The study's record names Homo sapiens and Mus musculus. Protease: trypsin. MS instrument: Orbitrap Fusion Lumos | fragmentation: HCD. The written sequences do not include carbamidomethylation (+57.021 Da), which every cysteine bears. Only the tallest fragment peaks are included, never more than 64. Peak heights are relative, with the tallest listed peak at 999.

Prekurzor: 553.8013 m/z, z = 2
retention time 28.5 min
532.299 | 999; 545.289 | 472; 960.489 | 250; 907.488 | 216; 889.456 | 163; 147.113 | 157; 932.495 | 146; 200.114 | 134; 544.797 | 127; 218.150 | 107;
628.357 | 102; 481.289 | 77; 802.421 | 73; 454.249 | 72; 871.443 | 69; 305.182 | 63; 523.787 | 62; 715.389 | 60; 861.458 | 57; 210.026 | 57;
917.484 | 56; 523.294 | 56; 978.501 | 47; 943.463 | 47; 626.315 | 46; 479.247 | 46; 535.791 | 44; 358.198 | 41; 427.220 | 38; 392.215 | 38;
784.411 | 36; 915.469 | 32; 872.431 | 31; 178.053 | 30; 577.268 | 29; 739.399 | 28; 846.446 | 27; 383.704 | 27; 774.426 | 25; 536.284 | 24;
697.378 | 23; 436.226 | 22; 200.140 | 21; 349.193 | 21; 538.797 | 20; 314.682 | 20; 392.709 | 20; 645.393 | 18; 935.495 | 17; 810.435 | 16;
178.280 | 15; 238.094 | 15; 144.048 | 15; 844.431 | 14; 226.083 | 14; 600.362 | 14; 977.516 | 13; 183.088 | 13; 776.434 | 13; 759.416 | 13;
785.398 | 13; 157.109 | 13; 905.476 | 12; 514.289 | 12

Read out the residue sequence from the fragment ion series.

Precursor m/z = 553.8013, charge = 2+, neutral mass = 1105.588 Da.

Beginning at water plus a proton (19.018), read the y ions from the C-terminus:
y1 147.113: +128.095 = K
y2 218.150: +71.037 = A
y3 305.182: +87.032 = S
y4 392.215: +87.033 = S
y5 479.247: +87.032 = S
y6 626.315: +147.068 = F
y7 739.399: +113.084 = L/I
y8 810.435: +71.036 = A
y9 907.488: +97.053 = P
Step from the last y ion to MH+: 199.11 = maybe A + Q; order not shown

b series, read from the N-terminus, beginning at a proton (1.007):
b? 200.114: +199.107 = maybe A + Q; order not shown
b? 481.289: +281.175 = an unread stretch
b? 628.357: +147.068 = F
b? 715.389: +87.032 = S
b? 802.421: +87.032 = S
b? 889.456: +87.035 = S
b? 960.489: +71.033 = A
From the last b ion to the whole peptide (MH+ - H2O): 128.10 = K

What the steps support is [199.107 Da]PALFSSSAK; they leave the rest open. L = Leu or Ile.

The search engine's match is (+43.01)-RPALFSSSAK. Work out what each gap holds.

199.107 = (+43.01)-R (calculated 199.107)
Its calculated mass is 1105.588 Da, and the precursor gives 1105.588.

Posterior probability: 90%
Explained peaks:
* 545.289 = parent-NH3++
* 960.489 = b9
* 907.488 = y9
* 889.456 = b8
* 147.113 = y1
* 932.495 = a9
* 200.114 = b1
* 544.797 = parent-H2O++
* 218.150 = y2
* 628.357 = b5
* 481.289 = b4
* 802.421 = b7
* 454.249 = y9++
* 871.443 = b8-H2O
* 305.182 = y3
* 715.389 = b6
* 861.458 = a8
* 943.463 = b9-NH3
* 626.315 = y6
* 479.247 = y5
* 358.198 = b6++
* 392.215 = y4
* 784.411 = b7-H2O
* 872.431 = b8-NH3
* 739.399 = y7
* 774.426 = a7
* 697.378 = b6-H2O
* 436.226 = b8-H2O++
* 200.140 = y2-H2O
* 349.193 = b6-H2O++
* 314.682 = b5++
* 392.709 = b7-H2O++
* 810.435 = y8
* 600.362 = a5
* 785.398 = b7-NH3